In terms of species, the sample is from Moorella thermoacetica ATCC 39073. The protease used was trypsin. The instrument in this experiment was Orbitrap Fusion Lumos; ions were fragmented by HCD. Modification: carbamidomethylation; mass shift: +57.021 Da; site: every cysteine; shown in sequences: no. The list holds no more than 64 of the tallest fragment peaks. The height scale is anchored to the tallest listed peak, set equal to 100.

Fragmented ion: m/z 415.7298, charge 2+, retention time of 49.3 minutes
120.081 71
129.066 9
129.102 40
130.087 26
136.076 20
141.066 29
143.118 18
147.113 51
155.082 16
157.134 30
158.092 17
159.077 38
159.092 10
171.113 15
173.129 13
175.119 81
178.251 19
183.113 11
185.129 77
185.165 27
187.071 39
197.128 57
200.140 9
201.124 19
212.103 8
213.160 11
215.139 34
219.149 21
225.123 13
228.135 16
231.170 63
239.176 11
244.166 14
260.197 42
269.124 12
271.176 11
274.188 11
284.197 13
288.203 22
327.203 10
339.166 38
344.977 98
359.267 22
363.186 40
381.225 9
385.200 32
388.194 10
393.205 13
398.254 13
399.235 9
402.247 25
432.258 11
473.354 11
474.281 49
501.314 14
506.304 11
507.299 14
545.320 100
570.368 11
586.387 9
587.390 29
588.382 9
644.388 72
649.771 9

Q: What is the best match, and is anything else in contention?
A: GEVAWLR, very high

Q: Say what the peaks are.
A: 545.320: y4, 175.119: y1, 644.388: y5, 474.281: y3, 187.071: b2, 159.077: a2, 339.166: b4-H2O, 288.203: y2, 158.092: y1-NH3, 271.176: y2-NH3, 159.092: Imm-W

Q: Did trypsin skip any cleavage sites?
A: Count: 0.

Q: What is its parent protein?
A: Precorrin-3 methyltransferase (Moth_1094, Q2RJI1), residues 197 to 203; number of other genes with the same peptide: 1.